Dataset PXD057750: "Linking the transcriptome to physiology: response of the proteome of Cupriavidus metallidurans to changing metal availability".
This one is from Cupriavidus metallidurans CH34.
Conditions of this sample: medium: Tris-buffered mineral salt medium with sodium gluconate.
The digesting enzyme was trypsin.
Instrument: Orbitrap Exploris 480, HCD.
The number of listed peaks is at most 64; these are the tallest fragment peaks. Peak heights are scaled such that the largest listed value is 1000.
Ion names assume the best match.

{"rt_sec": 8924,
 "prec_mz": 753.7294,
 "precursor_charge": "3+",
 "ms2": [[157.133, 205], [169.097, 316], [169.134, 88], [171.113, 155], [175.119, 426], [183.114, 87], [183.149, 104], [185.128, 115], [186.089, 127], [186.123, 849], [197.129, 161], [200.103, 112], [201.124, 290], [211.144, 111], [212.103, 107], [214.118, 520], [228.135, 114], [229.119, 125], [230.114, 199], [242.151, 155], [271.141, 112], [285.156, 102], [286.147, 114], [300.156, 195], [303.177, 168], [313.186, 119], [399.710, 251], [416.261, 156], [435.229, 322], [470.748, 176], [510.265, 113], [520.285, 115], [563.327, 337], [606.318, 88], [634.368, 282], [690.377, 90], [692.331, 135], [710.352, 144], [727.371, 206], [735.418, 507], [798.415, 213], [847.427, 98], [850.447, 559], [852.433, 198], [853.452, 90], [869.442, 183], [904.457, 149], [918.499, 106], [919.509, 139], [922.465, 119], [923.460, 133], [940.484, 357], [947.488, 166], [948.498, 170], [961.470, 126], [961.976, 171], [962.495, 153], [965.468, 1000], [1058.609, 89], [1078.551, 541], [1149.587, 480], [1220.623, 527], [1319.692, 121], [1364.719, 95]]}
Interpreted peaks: 175.12 is y_1 +R | 303.18 is y_2 +Q | 416.26 is y_3 +L | 563.33 is y_4 +F | 634.37 is y_5 +A | 735.42 is y_6 +T | 850.45 is y_7 +D | 965.47 is y_8 +D | 1078.55 is y_9 +L | 1149.59 is y_10 +A | 1220.62 is y_11 +A | 1319.69 is y_12 +V | 214.12 is b_2 +NV | 727.37 is b_7 | 798.42 is b_8 +A | 869.44 is b_9 +A | 940.48 is b_10 +A | 286.15 is y_2-17 | 510.27 is b_5-18 | 710.35 is b_7-17 | 922.47 is b_10-18 | 923.46 is b_10-17 | 186.12 is a_2 | 157.13 is LA-28 internal | 171.11 is AV internal | 183.11 is SL-18 internal | 185.13 is LA internal | 200.10 is AQ internal | 201.12 is SL internal | 229.12 is LD internal | 242.15 is LQ internal | 271.14 is AQA internal | 300.16 is ALD internal | 313.19 is LAQ internal
Peptide call: NVNSLAQAAAVAALDDTAFLQR
How sure: 0.99
Runners-up: nothing close
Mods: none; Molecular formula: C97H159N29O33; Precursor mass error: +0.4 ppm; Explained intensity: 69%; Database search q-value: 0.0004; Observed mass: 2258.166 Da